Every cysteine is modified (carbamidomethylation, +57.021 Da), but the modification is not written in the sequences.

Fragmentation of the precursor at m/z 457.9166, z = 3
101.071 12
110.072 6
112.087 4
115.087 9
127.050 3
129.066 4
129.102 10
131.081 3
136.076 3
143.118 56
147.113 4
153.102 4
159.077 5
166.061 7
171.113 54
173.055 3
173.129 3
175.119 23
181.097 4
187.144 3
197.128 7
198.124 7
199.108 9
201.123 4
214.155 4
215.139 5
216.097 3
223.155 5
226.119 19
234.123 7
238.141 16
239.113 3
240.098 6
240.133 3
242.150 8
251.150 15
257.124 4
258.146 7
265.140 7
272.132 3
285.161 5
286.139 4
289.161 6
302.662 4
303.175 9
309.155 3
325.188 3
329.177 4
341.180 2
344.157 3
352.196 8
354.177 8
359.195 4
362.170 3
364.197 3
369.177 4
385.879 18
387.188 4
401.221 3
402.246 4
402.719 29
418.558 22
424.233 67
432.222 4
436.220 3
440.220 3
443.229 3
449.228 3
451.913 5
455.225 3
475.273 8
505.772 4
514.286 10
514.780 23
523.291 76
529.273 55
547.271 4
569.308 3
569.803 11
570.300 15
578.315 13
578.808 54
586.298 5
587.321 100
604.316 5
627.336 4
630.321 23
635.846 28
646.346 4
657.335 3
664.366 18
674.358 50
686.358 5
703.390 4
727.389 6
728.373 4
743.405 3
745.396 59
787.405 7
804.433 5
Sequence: TPQQITVEGSRR [99%]
Theoretical neutral mass: 1370.7266 Da
Backbone bonds with an ion: 9 of 11
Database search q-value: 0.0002
Protein: Pyruvate, phosphate dikinase (ppdK, D8DWY7)
Protein positions: 298-309
Precursor neutral mass: 1370.728 Da
Order not shown by the fragments: G9-R11
Peak labels:
101.071  imm Q
112.087  imm R-NH3
171.113  a2+
173.129  internal-TV-CO
175.119  y1+
181.097  b2-H2O+
187.144  internal-IT-CO
197.128  internal-IT-H2O
198.124  internal-PQ-CO
199.108  b2+
201.123  internal-TV
214.155  internal-QI-CO
215.139  internal-IT
226.119  internal-PQ
238.141  y4++
242.150  internal-QI
257.124  internal-QQ
286.139  internal-VEG
302.662  y5++
309.155  b3-H2O+
352.196  y6++
354.177  internal-PQQ
387.188  internal-TVEG
401.221  y3-NH3+
402.719  y7++
424.233  y11+++
451.913  p-H2O+++
455.225  b4+
475.273  y4+
514.286  y9-H2O++
514.780  y9-NH3++
523.291  y9++
578.315  y10-H2O++
578.808  y10-NH3++
587.321  y10++
604.316  y5+
627.336  y11-NH3++
635.846  y11++
686.358  y6-NH3+
703.390  y6+
787.405  y7-NH3+
804.433  y7+

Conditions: The biological material was derived from Segatella baroniae B14. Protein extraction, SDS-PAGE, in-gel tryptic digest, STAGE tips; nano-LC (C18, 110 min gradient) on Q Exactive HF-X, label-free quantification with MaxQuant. Conditions of this sample: strain: B14; material: cells; medium: M2-B. For digestion, trypsin was used. Method used for fragmentation: HCD.